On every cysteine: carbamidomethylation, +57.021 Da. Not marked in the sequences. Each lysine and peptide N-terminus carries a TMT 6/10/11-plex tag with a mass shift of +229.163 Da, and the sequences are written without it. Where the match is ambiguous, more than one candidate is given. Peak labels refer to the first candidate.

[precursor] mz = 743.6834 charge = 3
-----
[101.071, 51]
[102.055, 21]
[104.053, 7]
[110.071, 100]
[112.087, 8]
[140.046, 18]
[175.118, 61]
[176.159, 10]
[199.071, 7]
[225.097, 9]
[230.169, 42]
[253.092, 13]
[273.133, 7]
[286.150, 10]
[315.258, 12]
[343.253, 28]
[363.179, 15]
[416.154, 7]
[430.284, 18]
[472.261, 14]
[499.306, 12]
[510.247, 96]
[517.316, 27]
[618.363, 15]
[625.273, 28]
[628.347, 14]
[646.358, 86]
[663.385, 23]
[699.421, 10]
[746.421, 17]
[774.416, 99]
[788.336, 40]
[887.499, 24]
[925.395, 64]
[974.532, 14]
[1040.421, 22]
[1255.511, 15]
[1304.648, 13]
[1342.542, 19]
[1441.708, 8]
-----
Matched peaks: 175.12 y1, 363.18 y3, 510.25 y4, 625.27 y5, 788.34 y6, 925.40 y7, 1040.42 y8, 1255.51 y10, 1342.54 y11, 343.25 b1, 430.28 b2, 517.32 b3, 646.36 b4, 774.42 b5, 887.50 b6, 974.53 b7, 1304.65 b10, 1441.71 b11, 499.31 b3-H2O, 628.35 b4-H2O, 315.26 a1, 618.36 a4, 746.42 a5, 225.10 int DH-CO, 253.09 int DH, 416.15 int DHY, 101.07 immonium Q, 102.06 immonium E, 104.05 immonium M, 110.07 immonium H, 112.09 immonium R-NH3, 230.17 whole tag
Possible identities:
1. LSSEQLSSQDHYDFGMR (confident)
Chemical formula: C92[13C]4H146N25[15N]O33S
Monoisotopic mass: 2228.0371 Da
Mass error: -3.9 ppm
Bonds covered: 14 of 16
Protein's organism: Nematostella vectensis
Residues whose order the peaks leave open: S8-Q9, G15-M16

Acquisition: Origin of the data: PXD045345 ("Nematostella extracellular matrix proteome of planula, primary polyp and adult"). This one is from Nematostella vectensis. Recorded for this sample: material: decellularized mesoglea (extracellular matrix). Proteins were digested with trypsin. Instrument = Q Exactive.